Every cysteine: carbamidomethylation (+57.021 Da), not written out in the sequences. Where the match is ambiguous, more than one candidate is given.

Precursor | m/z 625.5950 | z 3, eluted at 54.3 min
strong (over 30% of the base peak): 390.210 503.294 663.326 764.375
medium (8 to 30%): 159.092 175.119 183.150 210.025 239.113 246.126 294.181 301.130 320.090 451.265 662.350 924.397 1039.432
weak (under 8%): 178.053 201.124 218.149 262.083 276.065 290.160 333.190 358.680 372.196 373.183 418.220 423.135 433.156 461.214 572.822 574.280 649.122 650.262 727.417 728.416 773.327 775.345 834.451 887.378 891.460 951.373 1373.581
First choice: AKDGMM[Oxidation]WDCTCIGSAR
Match confidence: 0.50
Other possibilities: AKDGM[Oxidation]MWDCTCIGSAR (0.50)
Positional isomers that this scan does not fully resolve.
Neutral mass: 1873.763 Da
Ion assignments, assuming the first: 390.210 (y4+); 503.294 (y5+); 663.326 (y6+); 764.375 (y7+); 159.092 (immonium W); 175.119 (y1+); 924.397 (y8+); 1039.432 (y9+); 951.373 (b8+); 650.262 (b6+); 373.183 (y4-NH3+); 372.196 (y4-H2O+); 887.378 (b8-CH4SO+); 333.190 (y3+); 276.065 (int DC)

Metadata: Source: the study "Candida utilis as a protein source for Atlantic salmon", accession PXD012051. The sample under study is from Salmo salar. Conditions of this sample: material: blood plasma. Proteins were digested with trypsin. Mass spectrometer: Q Exactive.